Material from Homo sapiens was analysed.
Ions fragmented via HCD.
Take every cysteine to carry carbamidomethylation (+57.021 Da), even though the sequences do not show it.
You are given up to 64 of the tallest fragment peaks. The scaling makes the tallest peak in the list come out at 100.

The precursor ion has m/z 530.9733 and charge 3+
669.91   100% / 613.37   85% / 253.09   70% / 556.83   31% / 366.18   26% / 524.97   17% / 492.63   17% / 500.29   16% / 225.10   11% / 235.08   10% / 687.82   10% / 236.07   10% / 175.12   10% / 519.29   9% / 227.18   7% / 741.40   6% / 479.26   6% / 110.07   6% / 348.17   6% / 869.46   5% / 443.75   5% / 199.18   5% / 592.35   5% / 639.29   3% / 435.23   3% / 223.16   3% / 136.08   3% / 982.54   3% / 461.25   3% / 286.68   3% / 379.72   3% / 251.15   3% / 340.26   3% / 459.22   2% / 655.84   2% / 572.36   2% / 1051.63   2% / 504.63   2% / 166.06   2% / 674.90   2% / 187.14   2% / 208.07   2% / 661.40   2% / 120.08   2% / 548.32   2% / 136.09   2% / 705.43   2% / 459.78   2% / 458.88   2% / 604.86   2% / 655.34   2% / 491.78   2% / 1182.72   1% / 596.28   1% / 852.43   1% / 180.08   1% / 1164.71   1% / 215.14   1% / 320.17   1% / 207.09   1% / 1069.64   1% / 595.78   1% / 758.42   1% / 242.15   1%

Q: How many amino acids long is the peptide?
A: The peptide is 13 residues long.

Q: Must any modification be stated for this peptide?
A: None.

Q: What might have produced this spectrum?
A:
#1 DHLLLLQGEQLRR (99%)

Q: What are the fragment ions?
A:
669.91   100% y(11)++ / 613.37   85% y(10)++ / 253.09   70% b(2) / 556.83   31% y(9)++ / 366.18   26% b(3) / 524.97   17% parent-H2O+++ / 492.63   17% y(12)+++ / 500.29   16% y(8)++ / 225.10   11% a(2) / 235.08   10% b(2)-H2O / 687.82   10% ? / 236.07   10% ? / 175.12   10% y(1) / 519.29   9% ? / 227.18   7% internal LL / 741.40   6% y(6)-NH3 / 479.26   6% b(4) / 110.07   6% Imm-H / 348.17   6% b(3)-H2O / 869.46   5% y(7)-NH3 / 443.75   5% y(7)++ / 199.18   5% internal LL-CO / 592.35   5% b(5) / 639.29   3% ? / 435.23   3% y(7)-NH3++ / 223.16   3% internal HL-CO / 136.08   3% ? / 982.54   3% y(8)-NH3 / 461.25   3% b(4)-H2O / 286.68   3% y(4)++ / 379.72   3% y(6)++ / 251.15   3% internal HL / 340.26   3% internal LLL / 459.22   2% ? / 655.84   2% ? / 572.36   2% y(4) / 1051.63   2% ? / 504.63   2% ? / 166.06   2% ? / 674.90   2% ? / 187.14   2% ? / 208.07   2% ? / 661.40   2% y(11)-NH3++ / 120.08   2% ? / 548.32   2% y(9)-NH3++ / 136.09   2% ? / 705.43   2% b(6) / 459.78   2% ? / 458.88   2% ? / 604.86   2% y(10)-NH3++ / 655.34   2% ? / 491.78   2% y(8)-NH3++ / 1182.72   1% ? / 596.28   1% ? / 852.43   1% ? / 180.08   1% ? / 1164.71   1% ? / 215.14   1% ? / 320.17   1% ? / 207.09   1% ? / 1069.64   1% ? / 595.78   1% ? / 758.42   1% y(6) / 242.15   1% internal LQ